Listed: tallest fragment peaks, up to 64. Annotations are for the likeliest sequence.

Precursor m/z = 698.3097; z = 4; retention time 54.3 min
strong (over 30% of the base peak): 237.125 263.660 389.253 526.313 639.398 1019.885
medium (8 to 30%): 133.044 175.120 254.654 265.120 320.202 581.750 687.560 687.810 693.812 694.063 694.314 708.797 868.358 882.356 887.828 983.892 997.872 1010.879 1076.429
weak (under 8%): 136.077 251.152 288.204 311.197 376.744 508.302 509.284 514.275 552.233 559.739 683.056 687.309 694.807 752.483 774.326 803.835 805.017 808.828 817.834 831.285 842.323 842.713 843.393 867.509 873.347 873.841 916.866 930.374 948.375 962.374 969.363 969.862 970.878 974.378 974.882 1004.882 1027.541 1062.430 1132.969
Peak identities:
175.12,y1 +R
288.20,y2 +L
389.25,y3 +T
526.31,y4 +H
263.66,y4 2+
639.40,y5 +L
320.20,y5 2+
752.48,y6 +I
376.74,y6 2+
867.51,y7 +D
1027.54,y8 +C(cam)
514.28,y8 2+
805.02,y20 3+
842.71,y21 3+ +I
265.12,b2 +TY
508.30,y4-H2O
509.28,y4-NH3
254.65,y4-H2O 2+
311.20,y5-H2O 2+
237.13,a2
693.81,precursor-H2O 4+
694.06,precursor-NH3 4+
251.15,int. LH
133.04,immonium C(cam)
136.08,immonium Y
694.31,precursor-NH3 4+ 13C
First choice: TYINQLSMNSPEMSEC(cam)DILHTLR plus a calcium ion in place of two protons (+37.947 Da), site not determined (prob. 40%)

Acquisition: The peptides result from digestion with trypsin. MS instrument: Orbitrap Exploris 480 | fragmentation: HCD.